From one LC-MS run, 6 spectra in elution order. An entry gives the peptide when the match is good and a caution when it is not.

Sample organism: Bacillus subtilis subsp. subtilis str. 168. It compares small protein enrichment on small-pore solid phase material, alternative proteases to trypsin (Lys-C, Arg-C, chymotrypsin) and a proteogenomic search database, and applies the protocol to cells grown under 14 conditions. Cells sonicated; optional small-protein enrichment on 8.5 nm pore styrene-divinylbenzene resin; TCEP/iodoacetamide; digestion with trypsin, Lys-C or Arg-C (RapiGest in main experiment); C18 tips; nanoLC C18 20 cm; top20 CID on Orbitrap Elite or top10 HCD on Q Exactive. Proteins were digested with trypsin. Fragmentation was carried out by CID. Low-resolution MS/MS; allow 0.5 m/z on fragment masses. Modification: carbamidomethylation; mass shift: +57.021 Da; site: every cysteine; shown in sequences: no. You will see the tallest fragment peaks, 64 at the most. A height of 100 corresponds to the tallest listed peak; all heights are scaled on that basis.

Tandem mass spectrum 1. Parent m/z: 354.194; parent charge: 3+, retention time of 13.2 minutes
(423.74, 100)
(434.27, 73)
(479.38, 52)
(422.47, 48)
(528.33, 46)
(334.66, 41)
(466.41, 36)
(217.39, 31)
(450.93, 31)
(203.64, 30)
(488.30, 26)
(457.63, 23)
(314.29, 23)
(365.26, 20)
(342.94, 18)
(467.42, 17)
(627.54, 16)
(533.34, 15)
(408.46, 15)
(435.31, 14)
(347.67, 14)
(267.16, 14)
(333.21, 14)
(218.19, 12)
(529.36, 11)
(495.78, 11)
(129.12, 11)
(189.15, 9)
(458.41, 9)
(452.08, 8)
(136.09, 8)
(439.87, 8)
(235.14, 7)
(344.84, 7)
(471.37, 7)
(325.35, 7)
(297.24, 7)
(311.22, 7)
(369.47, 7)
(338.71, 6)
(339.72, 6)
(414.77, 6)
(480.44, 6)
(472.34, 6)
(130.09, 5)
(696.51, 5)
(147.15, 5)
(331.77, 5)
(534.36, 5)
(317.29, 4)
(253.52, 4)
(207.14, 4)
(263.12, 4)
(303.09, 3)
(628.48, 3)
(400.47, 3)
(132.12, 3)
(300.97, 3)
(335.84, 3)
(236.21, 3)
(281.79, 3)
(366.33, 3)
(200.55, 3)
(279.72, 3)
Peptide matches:
1) (+26.02)-RGGHVYFAK - very likely, 85%
2) other - long shot, 15%
Mods: an acetaldehyde adduct on the N-terminus
Matched peaks:
(423.74, 100) <n/a>
(434.27, 73) <b4>
(479.38, 52) <n/a>
(422.47, 48) <b7(2+)>
(528.33, 46) <y4>
(334.66, 41) <n/a>
(466.41, 36) <n/a>
(217.39, 31) <b4(2+)>
(450.93, 31) <n/a>
(203.64, 30) <n/a>
(488.30, 26) <n/a>
(457.63, 23) <n/a>
(314.29, 23) <y5(2+)>
(365.26, 20) <y3>
(342.94, 18) <n/a>
(467.42, 17) <n/a>
(627.54, 16) <y5>
(533.34, 15) <b5>
(408.46, 15) <n/a>
(435.31, 14) <b4 13C>
(347.67, 14) <n/a>
(267.16, 14) <b5(2+)>
(333.21, 14) <n/a>
(218.19, 12) <n/a>
(529.36, 11) <y4 13C>
(495.78, 11) <n/a>
(129.12, 11) <y1-H2O>
(189.15, 9) <n/a>
(458.41, 9) <n/a>
(452.08, 8) <n/a>
(136.09, 8) <Y immonium>
(439.87, 8) <y8(2+)>
(235.14, 7) <n/a>
(344.84, 7) <n/a>
(471.37, 7) <n/a>
(325.35, 7) <n/a>
(297.24, 7) <b3>
(311.22, 7) <n/a>
(369.47, 7) <n/a>
(338.71, 6) <n/a>
(339.72, 6) <n/a>
(414.77, 6) <n/a>
(480.44, 6) <n/a>
(472.34, 6) <n/a>
(130.09, 5) <n/a>
(696.51, 5) <b6>
(147.15, 5) <y1>
(331.77, 5) <n/a>
(534.36, 5) <b5 13C>
(317.29, 4) <n/a>
(253.52, 4) <n/a>
(207.14, 4) <n/a>
(263.12, 4) <n/a>
(303.09, 3) <n/a>
(628.48, 3) <y5 13C>
(400.47, 3) <n/a>
(132.12, 3) <n/a>
(300.97, 3) <n/a>
(335.84, 3) <n/a>
(236.21, 3) <n/a>
(281.79, 3) <n/a>
(366.33, 3) <y3 13C>
(200.55, 3) <n/a>
(279.72, 3) <n/a>

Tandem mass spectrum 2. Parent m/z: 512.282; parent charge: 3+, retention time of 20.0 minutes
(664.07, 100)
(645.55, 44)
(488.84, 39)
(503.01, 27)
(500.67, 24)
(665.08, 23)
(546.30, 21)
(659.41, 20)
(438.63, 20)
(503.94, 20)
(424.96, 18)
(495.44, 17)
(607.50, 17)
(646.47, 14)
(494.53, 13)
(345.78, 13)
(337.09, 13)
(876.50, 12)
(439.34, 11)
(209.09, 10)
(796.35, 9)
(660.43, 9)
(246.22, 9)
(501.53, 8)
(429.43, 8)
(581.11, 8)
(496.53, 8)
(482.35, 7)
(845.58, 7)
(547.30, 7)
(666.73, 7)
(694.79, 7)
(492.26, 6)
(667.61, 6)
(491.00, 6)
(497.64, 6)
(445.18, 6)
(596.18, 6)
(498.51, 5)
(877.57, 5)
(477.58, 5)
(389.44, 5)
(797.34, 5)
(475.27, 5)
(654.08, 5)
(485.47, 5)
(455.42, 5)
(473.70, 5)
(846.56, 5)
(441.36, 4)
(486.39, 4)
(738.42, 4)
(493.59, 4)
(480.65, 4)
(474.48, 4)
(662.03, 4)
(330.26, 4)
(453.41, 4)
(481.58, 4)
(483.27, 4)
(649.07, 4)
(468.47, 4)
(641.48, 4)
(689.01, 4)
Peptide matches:
1) AHIRPDSVIGNEVK - near certain, 99%
Mods: none
Matched peaks:
(664.07, 100) <y12(2+)>
(645.55, 44) <b12(2+)>
(488.84, 39) <y13(3+)>
(503.01, 27) <n/a>
(500.67, 24) <n/a>
(665.08, 23) <n/a>
(546.30, 21) <y5>
(659.41, 20) <y6>
(438.63, 20) <b8(2+)>
(503.94, 20) <n/a>
(424.96, 18) <n/a>
(495.44, 17) <b9(2+)>
(607.50, 17) <y11(2+)>
(646.47, 14) <n/a>
(494.53, 13) <n/a>
(345.78, 13) <b6(2+)>
(337.09, 13) <n/a>
(876.50, 12) <b8>
(439.34, 11) <n/a>
(209.09, 10) <b2>
(796.35, 9) <n/a>
(660.43, 9) <y6 13C>
(246.22, 9) <y2>
(501.53, 8) <n/a>
(429.43, 8) <n/a>
(581.11, 8) <n/a>
(496.53, 8) <n/a>
(482.35, 7) <n/a>
(845.58, 7) <y8>
(547.30, 7) <y5 13C>
(666.73, 7) <n/a>
(694.79, 7) <n/a>
(492.26, 6) <n/a>
(667.61, 6) <n/a>
(491.00, 6) <n/a>
(497.64, 6) <n/a>
(445.18, 6) <n/a>
(596.18, 6) <n/a>
(498.51, 5) <n/a>
(877.57, 5) <b8 13C>
(477.58, 5) <n/a>
(389.44, 5) <n/a>
(797.34, 5) <n/a>
(475.27, 5) <n/a>
(654.08, 5) <n/a>
(485.47, 5) <n/a>
(455.42, 5) <n/a>
(473.70, 5) <n/a>
(846.56, 5) <y8 13C>
(441.36, 4) <n/a>
(486.39, 4) <n/a>
(738.42, 4) <n/a>
(493.59, 4) <n/a>
(480.65, 4) <n/a>
(474.48, 4) <n/a>
(662.03, 4) <n/a>
(330.26, 4) <n/a>
(453.41, 4) <n/a>
(481.58, 4) <n/a>
(483.27, 4) <n/a>
(649.07, 4) <n/a>
(468.47, 4) <n/a>
(641.48, 4) <n/a>
(689.01, 4) <n/a>

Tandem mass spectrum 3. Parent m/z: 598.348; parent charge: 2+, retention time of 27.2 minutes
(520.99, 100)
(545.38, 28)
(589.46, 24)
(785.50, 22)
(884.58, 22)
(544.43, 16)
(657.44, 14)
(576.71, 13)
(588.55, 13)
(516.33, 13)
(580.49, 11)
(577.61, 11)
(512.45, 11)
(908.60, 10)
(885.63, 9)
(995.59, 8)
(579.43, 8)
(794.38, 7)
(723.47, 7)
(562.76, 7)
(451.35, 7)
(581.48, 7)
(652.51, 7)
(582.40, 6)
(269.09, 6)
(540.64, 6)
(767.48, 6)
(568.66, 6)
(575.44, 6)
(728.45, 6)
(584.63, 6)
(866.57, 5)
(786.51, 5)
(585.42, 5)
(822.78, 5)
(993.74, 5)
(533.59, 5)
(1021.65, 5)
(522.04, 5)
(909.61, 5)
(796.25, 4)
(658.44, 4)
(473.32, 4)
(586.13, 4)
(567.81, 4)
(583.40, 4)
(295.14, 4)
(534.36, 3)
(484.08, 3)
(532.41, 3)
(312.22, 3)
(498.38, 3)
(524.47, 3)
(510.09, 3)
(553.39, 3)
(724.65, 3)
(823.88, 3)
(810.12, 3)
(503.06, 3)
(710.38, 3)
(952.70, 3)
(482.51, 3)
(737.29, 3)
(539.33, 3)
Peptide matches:
1) (+26.02)-ERVGAIAANIR - very likely, 85%
2) other - long shot, 15%
Mods: an acetaldehyde adduct on the N-terminus
Matched peaks:
(520.99, 100) <y10(2+)>
(545.38, 28) <n/a>
(589.46, 24) <precursor-H2O(2+)>
(785.50, 22) <y8>
(884.58, 22) <y9>
(544.43, 16) <y5>
(657.44, 14) <y6>
(576.71, 13) <n/a>
(588.55, 13) <n/a>
(516.33, 13) <n/a>
(580.49, 11) <n/a>
(577.61, 11) <n/a>
(512.45, 11) <n/a>
(908.60, 10) <b9>
(885.63, 9) <y9 13C>
(995.59, 8) <n/a>
(579.43, 8) <n/a>
(794.38, 7) <n/a>
(723.47, 7) <b7>
(562.76, 7) <n/a>
(451.35, 7) <b4-NH3>
(581.48, 7) <n/a>
(652.51, 7) <b6>
(582.40, 6) <n/a>
(269.09, 6) <n/a>
(540.64, 6) <n/a>
(767.48, 6) <y8-H2O>
(568.66, 6) <n/a>
(575.44, 6) <n/a>
(728.45, 6) <y7>
(584.63, 6) <n/a>
(866.57, 5) <y9-H2O>
(786.51, 5) <y8 13C>
(585.42, 5) <n/a>
(822.78, 5) <n/a>
(993.74, 5) <n/a>
(533.59, 5) <n/a>
(1021.65, 5) <b10>
(522.04, 5) <n/a>
(909.61, 5) <b9 13C>
(796.25, 4) <n/a>
(658.44, 4) <y6 13C>
(473.32, 4) <y4>
(586.13, 4) <n/a>
(567.81, 4) <n/a>
(583.40, 4) <n/a>
(295.14, 4) <b2-NH3>
(534.36, 3) <n/a>
(484.08, 3) <n/a>
(532.41, 3) <n/a>
(312.22, 3) <b2>
(498.38, 3) <n/a>
(524.47, 3) <n/a>
(510.09, 3) <n/a>
(553.39, 3) <n/a>
(724.65, 3) <b7 13C>
(823.88, 3) <n/a>
(810.12, 3) <n/a>
(503.06, 3) <n/a>
(710.38, 3) <n/a>
(952.70, 3) <n/a>
(482.51, 3) <n/a>
(737.29, 3) <n/a>
(539.33, 3) <b5>

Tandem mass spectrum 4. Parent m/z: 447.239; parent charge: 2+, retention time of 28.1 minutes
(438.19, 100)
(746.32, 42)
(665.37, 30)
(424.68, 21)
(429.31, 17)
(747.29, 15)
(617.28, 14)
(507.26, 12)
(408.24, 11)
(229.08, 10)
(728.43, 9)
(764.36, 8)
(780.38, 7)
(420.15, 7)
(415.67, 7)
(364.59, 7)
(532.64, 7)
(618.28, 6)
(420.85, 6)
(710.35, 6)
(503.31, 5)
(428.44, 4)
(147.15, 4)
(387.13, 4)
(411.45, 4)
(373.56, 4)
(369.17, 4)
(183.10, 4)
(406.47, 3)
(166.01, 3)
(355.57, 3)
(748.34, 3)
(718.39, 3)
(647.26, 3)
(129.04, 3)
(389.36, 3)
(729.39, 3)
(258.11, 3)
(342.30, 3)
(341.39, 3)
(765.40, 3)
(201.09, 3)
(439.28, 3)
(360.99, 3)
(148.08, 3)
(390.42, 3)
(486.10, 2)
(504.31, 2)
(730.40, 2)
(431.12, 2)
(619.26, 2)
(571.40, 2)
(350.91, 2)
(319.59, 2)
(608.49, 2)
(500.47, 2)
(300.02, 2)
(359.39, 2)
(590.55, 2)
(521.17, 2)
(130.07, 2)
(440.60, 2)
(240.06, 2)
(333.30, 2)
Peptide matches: unidentified

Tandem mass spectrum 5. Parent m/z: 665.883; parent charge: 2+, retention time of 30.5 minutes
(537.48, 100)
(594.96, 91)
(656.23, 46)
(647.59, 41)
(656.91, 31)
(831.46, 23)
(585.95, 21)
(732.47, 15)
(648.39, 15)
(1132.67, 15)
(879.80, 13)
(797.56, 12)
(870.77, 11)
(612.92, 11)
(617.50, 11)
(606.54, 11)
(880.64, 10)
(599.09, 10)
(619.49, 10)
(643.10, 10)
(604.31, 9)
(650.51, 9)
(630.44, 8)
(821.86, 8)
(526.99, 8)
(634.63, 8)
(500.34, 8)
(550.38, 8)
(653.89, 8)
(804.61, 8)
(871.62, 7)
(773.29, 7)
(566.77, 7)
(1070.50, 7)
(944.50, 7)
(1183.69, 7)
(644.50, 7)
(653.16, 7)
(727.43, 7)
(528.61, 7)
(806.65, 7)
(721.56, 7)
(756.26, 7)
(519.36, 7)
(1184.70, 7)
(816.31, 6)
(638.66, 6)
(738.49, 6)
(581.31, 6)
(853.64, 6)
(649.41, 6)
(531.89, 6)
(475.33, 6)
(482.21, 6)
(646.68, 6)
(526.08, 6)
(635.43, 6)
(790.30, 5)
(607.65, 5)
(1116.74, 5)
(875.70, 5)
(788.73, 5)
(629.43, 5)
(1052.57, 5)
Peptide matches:
1) VVSTLVQDQLTK - near certain, 99%
Mods: none
Matched peaks:
(537.48, 100) <n/a>
(594.96, 91) <n/a>
(656.23, 46) <n/a>
(647.59, 41) <n/a>
(656.91, 31) <precursor-H2O(2+)>
(831.46, 23) <y7>
(585.95, 21) <n/a>
(732.47, 15) <y6>
(648.39, 15) <n/a>
(1132.67, 15) <y10>
(879.80, 13) <n/a>
(797.56, 12) <n/a>
(870.77, 11) <n/a>
(612.92, 11) <n/a>
(617.50, 11) <n/a>
(606.54, 11) <n/a>
(880.64, 10) <n/a>
(599.09, 10) <n/a>
(619.49, 10) <n/a>
(643.10, 10) <n/a>
(604.31, 9) <y5>
(650.51, 9) <n/a>
(630.44, 8) <n/a>
(821.86, 8) <n/a>
(526.99, 8) <n/a>
(634.63, 8) <n/a>
(500.34, 8) <b5>
(550.38, 8) <n/a>
(653.89, 8) <n/a>
(804.61, 8) <n/a>
(871.62, 7) <n/a>
(773.29, 7) <n/a>
(566.77, 7) <y10(2+)>
(1070.50, 7) <n/a>
(944.50, 7) <y8>
(1183.69, 7) <n/a>
(644.50, 7) <n/a>
(653.16, 7) <n/a>
(727.43, 7) <b7>
(528.61, 7) <n/a>
(806.65, 7) <n/a>
(721.56, 7) <n/a>
(756.26, 7) <n/a>
(519.36, 7) <n/a>
(1184.70, 7) <b11>
(816.31, 6) <n/a>
(638.66, 6) <n/a>
(738.49, 6) <n/a>
(581.31, 6) <b6-H2O>
(853.64, 6) <n/a>
(649.41, 6) <n/a>
(531.89, 6) <n/a>
(475.33, 6) <n/a>
(482.21, 6) <b5-H2O>
(646.68, 6) <n/a>
(526.08, 6) <n/a>
(635.43, 6) <n/a>
(790.30, 5) <n/a>
(607.65, 5) <n/a>
(1116.74, 5) <n/a>
(875.70, 5) <n/a>
(788.73, 5) <n/a>
(629.43, 5) <n/a>
(1052.57, 5) <n/a>

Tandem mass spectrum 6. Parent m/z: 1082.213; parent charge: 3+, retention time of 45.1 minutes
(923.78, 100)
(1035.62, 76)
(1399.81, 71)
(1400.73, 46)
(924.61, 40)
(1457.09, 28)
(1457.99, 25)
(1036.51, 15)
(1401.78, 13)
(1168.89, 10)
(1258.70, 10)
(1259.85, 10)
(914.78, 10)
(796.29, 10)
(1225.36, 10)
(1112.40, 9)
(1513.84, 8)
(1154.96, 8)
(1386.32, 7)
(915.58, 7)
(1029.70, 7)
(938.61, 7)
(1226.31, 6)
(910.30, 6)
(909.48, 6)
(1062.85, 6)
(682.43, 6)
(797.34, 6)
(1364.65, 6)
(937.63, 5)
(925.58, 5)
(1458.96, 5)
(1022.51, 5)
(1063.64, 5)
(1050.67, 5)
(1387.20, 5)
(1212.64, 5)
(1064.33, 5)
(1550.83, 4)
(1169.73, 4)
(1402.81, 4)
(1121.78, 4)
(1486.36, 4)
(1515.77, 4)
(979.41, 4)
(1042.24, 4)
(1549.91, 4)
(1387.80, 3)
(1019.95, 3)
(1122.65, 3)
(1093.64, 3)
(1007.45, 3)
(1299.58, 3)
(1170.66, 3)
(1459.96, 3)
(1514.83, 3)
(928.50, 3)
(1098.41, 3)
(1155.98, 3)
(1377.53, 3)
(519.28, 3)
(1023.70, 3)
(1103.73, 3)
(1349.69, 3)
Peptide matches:
1) (+26.02)-DGIPGRVATVEYDPNRSANIALINYADGEK - long shot, 25%
2) other - likely, 75%
Matched peaks:
(923.78, 100) <y17(2+)>
(1035.62, 76) <y29(3+)>
(1399.81, 71) <b13>
(1400.73, 46) <b13 13C>
(924.61, 40) <n/a>
(1457.09, 28) <b27(2+)>
(1457.99, 25) <n/a>
(1036.51, 15) <n/a>
(1401.78, 13) <n/a>
(1168.89, 10) <b22(2+)>
(1258.70, 10) <n/a>
(1259.85, 10) <n/a>
(914.78, 10) <y17-H2O(2+)>
(796.29, 10) <y7>
(1225.36, 10) <b23(2+)>
(1112.40, 9) <b21(2+)>
(1513.84, 8) <n/a>
(1154.96, 8) <n/a>
(1386.32, 7) <n/a>
(915.58, 7) <n/a>
(1029.70, 7) <n/a>
(938.61, 7) <n/a>
(1226.31, 6) <n/a>
(910.30, 6) <n/a>
(909.48, 6) <y8>
(1062.85, 6) <y19(2+)>
(682.43, 6) <y6>
(797.34, 6) <y7 13C>
(1364.65, 6) <n/a>
(937.63, 5) <n/a>
(925.58, 5) <n/a>
(1458.96, 5) <n/a>
(1022.51, 5) <y9>
(1063.64, 5) <n/a>
(1050.67, 5) <n/a>
(1387.20, 5) <n/a>
(1212.64, 5) <n/a>
(1064.33, 5) <n/a>
(1550.83, 4) <n/a>
(1169.73, 4) <n/a>
(1402.81, 4) <n/a>
(1121.78, 4) <b11>
(1486.36, 4) <n/a>
(1515.77, 4) <n/a>
(979.41, 4) <n/a>
(1042.24, 4) <n/a>
(1549.91, 4) <b29(2+)>
(1387.80, 3) <n/a>
(1019.95, 3) <n/a>
(1122.65, 3) <b11 13C>
(1093.64, 3) <n/a>
(1007.45, 3) <n/a>
(1299.58, 3) <n/a>
(1170.66, 3) <n/a>
(1459.96, 3) <n/a>
(1514.83, 3) <n/a>
(928.50, 3) <n/a>
(1098.41, 3) <n/a>
(1155.98, 3) <n/a>
(1377.53, 3) <n/a>
(519.28, 3) <y5>
(1023.70, 3) <y9 13C>
(1103.73, 3) <n/a>
(1349.69, 3) <n/a>